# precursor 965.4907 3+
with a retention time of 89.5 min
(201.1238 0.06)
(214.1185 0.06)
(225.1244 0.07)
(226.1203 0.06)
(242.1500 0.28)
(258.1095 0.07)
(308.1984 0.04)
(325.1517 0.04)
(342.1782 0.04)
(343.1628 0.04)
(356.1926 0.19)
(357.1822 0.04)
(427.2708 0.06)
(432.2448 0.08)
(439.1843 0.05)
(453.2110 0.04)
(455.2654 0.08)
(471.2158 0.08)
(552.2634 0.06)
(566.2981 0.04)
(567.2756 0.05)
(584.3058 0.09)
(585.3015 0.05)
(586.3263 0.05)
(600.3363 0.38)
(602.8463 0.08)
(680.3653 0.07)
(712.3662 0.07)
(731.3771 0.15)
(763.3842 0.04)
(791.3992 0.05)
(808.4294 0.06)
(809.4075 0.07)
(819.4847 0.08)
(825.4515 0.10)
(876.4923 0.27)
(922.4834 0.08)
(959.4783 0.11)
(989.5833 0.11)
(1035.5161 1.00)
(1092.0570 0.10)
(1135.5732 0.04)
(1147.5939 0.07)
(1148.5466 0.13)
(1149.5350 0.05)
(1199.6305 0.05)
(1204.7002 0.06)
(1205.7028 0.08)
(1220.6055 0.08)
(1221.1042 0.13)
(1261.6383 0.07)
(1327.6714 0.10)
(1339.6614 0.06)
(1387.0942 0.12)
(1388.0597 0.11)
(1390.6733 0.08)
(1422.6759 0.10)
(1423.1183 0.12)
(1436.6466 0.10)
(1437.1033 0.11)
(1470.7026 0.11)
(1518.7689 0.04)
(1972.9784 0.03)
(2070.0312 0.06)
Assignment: LQNVEQLPPDEIKELCQSVMPAGIDK, probability 99%
Calculated mass: 2893.4565 Da
Precursor error: -2.2 ppm
Explained intensity: 61%
Protein's organism: Mus musculus
Residues whose order the peaks leave open: L1-Q2, P9-I12, C16-V19, P21-A22, G23-K26
Assigned peaks:
1035.5161,y19^2
600.3363,y6
242.1500,b2
356.1926,b3
731.3771,y7
1221.1042,y22^2 13C
1148.5466,y11
1092.0570,y20^2
825.4515,b7
584.3058,b5
1220.6055,y22^2
455.2654,b4
1390.6733,y13
432.2448,y4
712.3662,b6
1261.6383,y12
258.1095,internal EQ
680.3653,internal PPDEIK
225.1244,b2-17
226.1203,internal PAG
552.2634,internal PPDEI
214.1185,internal NV
808.4294,b7-17
2070.0312,y19
567.2756,b5-17
439.1843,internal PPDE
1518.7689,y14
308.1984,internal LPP
342.1782,internal QNV
357.1822,y7-18^2
343.1628,internal NVE
566.2981,b5-18
325.1517,internal NVE-18
1972.9784,y18

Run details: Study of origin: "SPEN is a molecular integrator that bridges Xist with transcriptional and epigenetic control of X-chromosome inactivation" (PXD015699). Biological source: Mus musculus. Experimental condition: material: nuclear extract; extract: GFP-trap immunoprecipitate. Digestion of the proteins employed trypsin. The peptide ions were fragmented by HCD; the mass spectrometer was Q Exactive HF-X.